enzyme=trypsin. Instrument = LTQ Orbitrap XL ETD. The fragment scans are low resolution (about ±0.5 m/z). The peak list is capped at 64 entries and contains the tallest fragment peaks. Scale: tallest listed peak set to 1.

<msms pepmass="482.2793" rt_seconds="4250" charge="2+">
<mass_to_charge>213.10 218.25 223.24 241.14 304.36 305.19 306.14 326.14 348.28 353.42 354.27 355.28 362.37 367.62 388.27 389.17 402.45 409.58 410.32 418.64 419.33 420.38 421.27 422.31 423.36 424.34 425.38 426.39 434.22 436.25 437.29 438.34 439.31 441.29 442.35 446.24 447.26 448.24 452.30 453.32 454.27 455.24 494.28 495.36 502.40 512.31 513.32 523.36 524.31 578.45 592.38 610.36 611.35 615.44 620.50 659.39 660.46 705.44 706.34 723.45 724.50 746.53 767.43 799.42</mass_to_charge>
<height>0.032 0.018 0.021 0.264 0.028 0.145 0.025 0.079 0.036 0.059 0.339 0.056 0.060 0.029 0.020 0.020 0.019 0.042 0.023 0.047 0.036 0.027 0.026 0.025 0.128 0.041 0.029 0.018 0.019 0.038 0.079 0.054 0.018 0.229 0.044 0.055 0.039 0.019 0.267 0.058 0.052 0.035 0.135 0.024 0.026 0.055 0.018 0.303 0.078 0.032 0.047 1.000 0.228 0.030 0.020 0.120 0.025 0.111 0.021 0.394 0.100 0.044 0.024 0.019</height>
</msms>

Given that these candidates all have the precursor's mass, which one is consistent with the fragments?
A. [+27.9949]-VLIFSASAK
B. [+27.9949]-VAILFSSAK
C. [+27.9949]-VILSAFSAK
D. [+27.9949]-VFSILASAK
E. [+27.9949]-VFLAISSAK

[+27.9949]-VILSAFSAK, choice C.

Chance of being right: 0.90
What each peak is: 305.19 y3, 452.30 y4, 523.36 y5, 610.36 y6, 723.45 y7, 241.14 b2, 354.27 b3, 441.29 b4, 512.31 b5, 659.39 b6, 746.53 b7, 434.22 y4-H2O, 592.38 y6-H2O, 705.44 y7-H2O, 223.24 b2-H2O, 423.36 b4-H2O, 494.28 b5-H2O, 799.42 b8-H2O, 213.10 a2, 355.28 b3 13C, 424.34 b4-H2O 13C, 442.35 b4 13C, 453.32 y4 13C, 495.36 b5-H2O 13C, 513.32 b5 13C, 524.31 y5 13C, 611.35 y6 13C, 660.46 b6 13C, 724.50 y7 13C